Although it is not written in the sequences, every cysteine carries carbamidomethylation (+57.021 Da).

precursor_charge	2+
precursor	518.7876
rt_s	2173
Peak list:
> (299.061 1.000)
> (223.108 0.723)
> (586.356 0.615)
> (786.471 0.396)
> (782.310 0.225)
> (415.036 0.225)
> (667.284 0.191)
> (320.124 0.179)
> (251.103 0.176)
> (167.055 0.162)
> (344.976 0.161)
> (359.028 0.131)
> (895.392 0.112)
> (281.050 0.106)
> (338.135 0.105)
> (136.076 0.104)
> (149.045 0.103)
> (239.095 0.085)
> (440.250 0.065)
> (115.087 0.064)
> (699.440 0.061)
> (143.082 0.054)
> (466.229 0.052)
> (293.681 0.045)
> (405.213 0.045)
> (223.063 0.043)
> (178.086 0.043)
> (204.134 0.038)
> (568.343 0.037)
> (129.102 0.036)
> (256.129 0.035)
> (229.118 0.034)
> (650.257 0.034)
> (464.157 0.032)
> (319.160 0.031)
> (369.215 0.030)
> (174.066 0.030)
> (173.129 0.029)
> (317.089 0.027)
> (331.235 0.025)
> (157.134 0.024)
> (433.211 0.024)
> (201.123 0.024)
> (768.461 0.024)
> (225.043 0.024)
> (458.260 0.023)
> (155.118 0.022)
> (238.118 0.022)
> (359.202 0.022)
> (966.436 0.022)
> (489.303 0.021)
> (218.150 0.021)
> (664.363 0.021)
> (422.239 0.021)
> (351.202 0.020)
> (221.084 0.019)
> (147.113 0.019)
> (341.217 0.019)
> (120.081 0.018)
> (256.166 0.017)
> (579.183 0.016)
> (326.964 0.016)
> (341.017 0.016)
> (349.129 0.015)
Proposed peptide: SYSLPGTLAK (prob. 99%)
Modified residues: none
Molecular formula: C47H77N11O15
Theoretical neutral mass: 1035.5601 Da
Explained intensity: 45%
Bond coverage: 7 of 9
From protein: Zinc finger protein 35 (ZNF35, P13682)
Stretches of unproven order: S1-Y2, G6-T7
Explained peaks: 129.102 (y1-H2O), 136.076 (immonium Y), 147.113 (y1), 201.123 (y2-NH3), 218.150 (y2), 223.108 (a2), 238.118 (PGT-H2O internal), 251.103 (b2), 256.129 (PGT internal), 293.681 (y6²⁺), 320.124 (b3-H2O), 331.235 (y3), 338.135 (b3), 341.217 (y7-H2O²⁺), 369.215 (LPGT internal), 433.211 (b4-H2O), 440.250 (PGTLA internal), 489.303 (y5), 568.343 (y6-H2O), 586.356 (y6), 699.440 (y7), 768.461 (y8-H2O), 786.471 (y8)

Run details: Source species: Homo sapiens. MS/MS fragmentation: HCD.